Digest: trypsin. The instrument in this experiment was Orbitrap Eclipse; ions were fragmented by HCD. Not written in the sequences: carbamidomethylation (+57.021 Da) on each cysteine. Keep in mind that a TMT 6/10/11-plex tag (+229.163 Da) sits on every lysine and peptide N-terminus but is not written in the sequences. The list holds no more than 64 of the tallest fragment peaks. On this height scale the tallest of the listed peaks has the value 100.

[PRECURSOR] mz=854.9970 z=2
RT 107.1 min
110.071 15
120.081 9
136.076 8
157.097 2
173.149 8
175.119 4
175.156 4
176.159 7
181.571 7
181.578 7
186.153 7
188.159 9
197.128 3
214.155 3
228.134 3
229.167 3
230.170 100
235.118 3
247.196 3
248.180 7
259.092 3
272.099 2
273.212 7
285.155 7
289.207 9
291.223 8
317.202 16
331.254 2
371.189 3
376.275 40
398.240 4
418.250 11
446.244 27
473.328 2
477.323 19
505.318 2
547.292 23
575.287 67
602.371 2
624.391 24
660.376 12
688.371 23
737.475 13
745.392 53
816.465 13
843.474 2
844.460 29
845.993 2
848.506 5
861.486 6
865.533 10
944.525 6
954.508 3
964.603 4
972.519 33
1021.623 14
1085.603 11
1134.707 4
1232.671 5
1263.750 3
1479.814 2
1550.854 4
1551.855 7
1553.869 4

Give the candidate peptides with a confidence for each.
SEEIGVQIFTK
Certainty: 0.99

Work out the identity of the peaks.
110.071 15 unassigned
120.081 9 immonium F
136.076 8 unassigned
157.097 2 int(GV)
173.149 8 unassigned
175.119 4 unassigned
175.156 4 unassigned
176.159 7 unassigned
181.571 7 unassigned
181.578 7 unassigned
186.153 7 unassigned
188.159 9 unassigned
197.128 3 unassigned
214.155 3 unassigned
228.134 3 int(VQ)
229.167 3 unassigned
230.170 100 tag ion
235.118 3 unassigned
247.196 3 unassigned
248.180 7 unassigned
259.092 3 int(EE)
272.099 2 unassigned
273.212 7 unassigned
285.155 7 int(GVQ)
289.207 9 a1+
291.223 8 unassigned
317.202 16 b1+
331.254 2 unassigned
371.189 3 unassigned
376.275 40 y1+
398.240 4 int(IGVQ)
418.250 11 a2+
446.244 27 b2+
473.328 2 unassigned
477.323 19 y2+
505.318 2 unassigned
547.292 23 a3+
575.287 67 b3+
602.371 2 unassigned
624.391 24 y3+
660.376 12 a4+
688.371 23 b4+
737.475 13 y4+
745.392 53 b5+
816.465 13 a6+
843.474 2 unassigned
844.460 29 b6+
845.993 2 parent-H2O++
848.506 5 y5-NH3+
861.486 6 unassigned
865.533 10 y5+
944.525 6 a7+
954.508 3 b7-H2O+
964.603 4 y6+
972.519 33 b7+
1021.623 14 y7+
1085.603 11 b8+
1134.707 4 y8+
1232.671 5 b9+
1263.750 3 y9+
1479.814 2 unassigned
1550.854 4 unassigned
1551.855 7 unassigned
1553.869 4 unassigned

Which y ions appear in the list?
y1, y2, y3, y4, y5, y6, y7, y8 and y9.

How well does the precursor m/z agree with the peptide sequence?
m/z calculated: 854.9979. Resulting error: -1.1 ppm.